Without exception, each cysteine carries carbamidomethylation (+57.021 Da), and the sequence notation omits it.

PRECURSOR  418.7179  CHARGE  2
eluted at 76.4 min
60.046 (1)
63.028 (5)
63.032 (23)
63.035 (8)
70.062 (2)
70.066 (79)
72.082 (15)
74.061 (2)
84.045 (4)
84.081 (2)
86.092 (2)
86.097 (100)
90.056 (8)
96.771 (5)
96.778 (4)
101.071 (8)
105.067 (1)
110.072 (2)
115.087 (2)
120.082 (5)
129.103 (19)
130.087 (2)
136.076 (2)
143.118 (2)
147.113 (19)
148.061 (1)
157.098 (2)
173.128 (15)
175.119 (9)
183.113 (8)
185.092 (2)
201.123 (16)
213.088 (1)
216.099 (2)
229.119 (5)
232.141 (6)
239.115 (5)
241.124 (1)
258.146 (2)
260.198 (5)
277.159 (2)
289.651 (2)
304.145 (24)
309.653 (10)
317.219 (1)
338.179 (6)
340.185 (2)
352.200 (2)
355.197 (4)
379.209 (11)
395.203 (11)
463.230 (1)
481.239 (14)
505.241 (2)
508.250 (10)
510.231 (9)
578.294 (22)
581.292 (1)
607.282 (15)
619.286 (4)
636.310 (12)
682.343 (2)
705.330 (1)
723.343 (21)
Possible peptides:
1) LSQEFGR (99%)
Mods: none; Chemical formula: C36H57N11O12; Calculated mass: 835.4188 Da; Precursor error: +2.9 ppm; Intensity explained: 41%; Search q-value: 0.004; Observed mass: 835.421 Da; Peptide ends: one end was not made by the enzyme; Stretches of unproven order: none
Peak annotations:
  86.10 imm. L/I
  723.34 y6
  201.12 b2
  173.13 a2
  636.31 y5
  379.21 y3
  309.65 y5-18(2+)
  508.25 y4
  175.12 y1
  101.07 imm. Q
  183.11 b2-18
  232.14 y2
  120.08 imm. F
  619.29 y5-17
  84.05 imm. E-18
  705.33 y6-18
  60.05 imm. S

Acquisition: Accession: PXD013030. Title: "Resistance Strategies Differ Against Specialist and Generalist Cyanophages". The proteins underwent trypsin digestion. Spectra were recorded on Q Exactive using HCD fragmentation.